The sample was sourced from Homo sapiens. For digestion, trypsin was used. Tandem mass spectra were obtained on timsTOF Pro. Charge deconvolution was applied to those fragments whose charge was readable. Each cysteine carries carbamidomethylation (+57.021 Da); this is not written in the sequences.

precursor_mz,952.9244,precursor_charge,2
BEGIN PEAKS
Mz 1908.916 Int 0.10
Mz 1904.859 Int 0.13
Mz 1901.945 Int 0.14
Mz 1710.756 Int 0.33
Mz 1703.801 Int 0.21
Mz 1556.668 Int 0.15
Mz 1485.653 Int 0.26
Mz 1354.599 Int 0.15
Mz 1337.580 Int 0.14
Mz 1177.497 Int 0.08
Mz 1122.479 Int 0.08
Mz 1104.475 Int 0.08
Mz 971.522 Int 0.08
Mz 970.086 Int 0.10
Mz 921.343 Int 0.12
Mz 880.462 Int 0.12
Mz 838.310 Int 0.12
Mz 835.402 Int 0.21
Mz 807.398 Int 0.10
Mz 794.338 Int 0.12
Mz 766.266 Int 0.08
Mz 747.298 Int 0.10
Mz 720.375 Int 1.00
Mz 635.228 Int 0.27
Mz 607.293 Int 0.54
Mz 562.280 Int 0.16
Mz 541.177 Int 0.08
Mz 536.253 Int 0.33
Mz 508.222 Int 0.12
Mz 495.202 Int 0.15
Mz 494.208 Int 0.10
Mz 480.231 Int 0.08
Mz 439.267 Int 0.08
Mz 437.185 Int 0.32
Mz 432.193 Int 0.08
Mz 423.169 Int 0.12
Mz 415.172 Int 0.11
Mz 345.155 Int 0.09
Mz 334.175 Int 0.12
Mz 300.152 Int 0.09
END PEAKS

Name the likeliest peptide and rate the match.
LCYVALDFENEMATAAS 99%

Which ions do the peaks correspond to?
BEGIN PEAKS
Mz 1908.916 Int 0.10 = ?
Mz 1904.859 Int 0.13 = ?
Mz 1901.945 Int 0.14 = ?
Mz 1710.756 Int 0.33 = b15-H2O
Mz 1703.801 Int 0.21 = ?
Mz 1556.668 Int 0.15 = b13
Mz 1485.653 Int 0.26 = b12
Mz 1354.599 Int 0.15 = b11
Mz 1337.580 Int 0.14 = b11-NH3
Mz 1177.497 Int 0.08 = ?
Mz 1122.479 Int 0.08 = ?
Mz 1104.475 Int 0.08 = ?
Mz 971.522 Int 0.08 = ?
Mz 970.086 Int 0.10 = ?
Mz 921.343 Int 0.12 = ?
Mz 880.462 Int 0.12 = ?
Mz 838.310 Int 0.12 = ?
Mz 835.402 Int 0.21 = b7
Mz 807.398 Int 0.10 = ?
Mz 794.338 Int 0.12 = y8
Mz 766.266 Int 0.08 = ?
Mz 747.298 Int 0.10 = ?
Mz 720.375 Int 1.00 = b6
Mz 635.228 Int 0.27 = ?
Mz 607.293 Int 0.54 = b5
Mz 562.280 Int 0.16 = ?
Mz 541.177 Int 0.08 = ?
Mz 536.253 Int 0.33 = b4
Mz 508.222 Int 0.12 = ?
Mz 495.202 Int 0.15 = ?
Mz 494.208 Int 0.10 = internal CYVA
Mz 480.231 Int 0.08 = ?
Mz 439.267 Int 0.08 = ?
Mz 437.185 Int 0.32 = b3
Mz 432.193 Int 0.08 = ?
Mz 423.169 Int 0.12 = internal CYV
Mz 415.172 Int 0.11 = ?
Mz 345.155 Int 0.09 = ?
Mz 334.175 Int 0.12 = internal YVA
Mz 300.152 Int 0.09 = ?
END PEAKS

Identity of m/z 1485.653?
The m/z 1485.653 peak is b12, meaning the first 12 residues (LCYVALDFENEM), charge 1+.

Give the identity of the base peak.
The peak at m/z 720.375 is assigned to b6, which represents the first 6 residues (LCYVAL), charge 1+.

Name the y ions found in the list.
y8.